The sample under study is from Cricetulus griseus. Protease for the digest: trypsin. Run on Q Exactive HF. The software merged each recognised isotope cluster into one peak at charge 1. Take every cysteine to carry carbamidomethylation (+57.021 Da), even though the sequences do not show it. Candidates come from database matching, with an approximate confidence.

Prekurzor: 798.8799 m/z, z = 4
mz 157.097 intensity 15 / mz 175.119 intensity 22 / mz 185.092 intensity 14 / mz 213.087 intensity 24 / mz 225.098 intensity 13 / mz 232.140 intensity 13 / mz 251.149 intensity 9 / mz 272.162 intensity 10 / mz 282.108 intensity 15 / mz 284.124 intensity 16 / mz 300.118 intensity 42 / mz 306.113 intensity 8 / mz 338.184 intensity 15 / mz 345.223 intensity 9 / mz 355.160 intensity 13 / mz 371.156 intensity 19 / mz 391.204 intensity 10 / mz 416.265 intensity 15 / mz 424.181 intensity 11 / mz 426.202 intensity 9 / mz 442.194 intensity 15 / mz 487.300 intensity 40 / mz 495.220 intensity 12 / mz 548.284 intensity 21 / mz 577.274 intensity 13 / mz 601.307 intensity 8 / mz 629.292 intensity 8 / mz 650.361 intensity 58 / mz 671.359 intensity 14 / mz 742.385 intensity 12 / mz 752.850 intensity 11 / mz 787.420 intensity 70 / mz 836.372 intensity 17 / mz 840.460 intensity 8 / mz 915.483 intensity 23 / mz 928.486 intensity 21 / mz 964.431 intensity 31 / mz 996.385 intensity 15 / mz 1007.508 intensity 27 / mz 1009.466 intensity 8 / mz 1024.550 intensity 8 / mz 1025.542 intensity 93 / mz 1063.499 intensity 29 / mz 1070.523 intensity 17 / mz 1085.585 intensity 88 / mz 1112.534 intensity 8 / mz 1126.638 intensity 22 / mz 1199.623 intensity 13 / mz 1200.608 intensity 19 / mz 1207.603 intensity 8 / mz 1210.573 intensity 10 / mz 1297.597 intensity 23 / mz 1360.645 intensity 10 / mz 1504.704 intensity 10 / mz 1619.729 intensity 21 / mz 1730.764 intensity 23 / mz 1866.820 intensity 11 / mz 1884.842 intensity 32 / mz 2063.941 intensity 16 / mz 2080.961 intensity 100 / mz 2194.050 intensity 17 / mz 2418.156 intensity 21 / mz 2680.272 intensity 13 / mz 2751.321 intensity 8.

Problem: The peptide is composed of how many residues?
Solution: Its length is 30 residues.

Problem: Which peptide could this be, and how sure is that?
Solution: SPDAAAYVSHLPVHQDGSCN(+0.98)GLQHYAALGR - 0.99

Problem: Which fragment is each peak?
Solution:
* 175.119 = y1
* 232.140 = y2
* 345.223 = y3
* 416.265 = y4
* 487.300 = y5
* 650.361 = y6
* 787.420 = y7
* 915.483 = y8
* 1085.585 = y10
* 1200.608 = y11
* 1360.645 = y12
* 1504.704 = y14
* 752.850 = y14^2
* 1619.729 = y15
* 1884.842 = y17
* 2080.961 = y19
* 2194.050 = y20
* 2418.156 = y22
* 2680.272 = y24
* 2751.321 = y25
* 185.092 = b2
* 300.118 = b3
* 371.156 = b4
* 442.194 = b5
* 1112.534 = b11
* 1730.764 = y16-17
* 1866.820 = y17-18
* 2063.941 = y19-17
* 282.108 = b3-18
* 424.181 = b5-18
* 495.220 = b6-18
* 157.097 = a2
* 213.087 = int PD
* 225.098 = int SH
* 251.149 = int HL
* 284.124 = int PDA
* 338.184 = int SHL
* 355.160 = int PDAA
* 426.202 = int PDAAA
* 577.274 = int PVHQD

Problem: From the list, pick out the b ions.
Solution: b2, b3, b4, b5 and b11.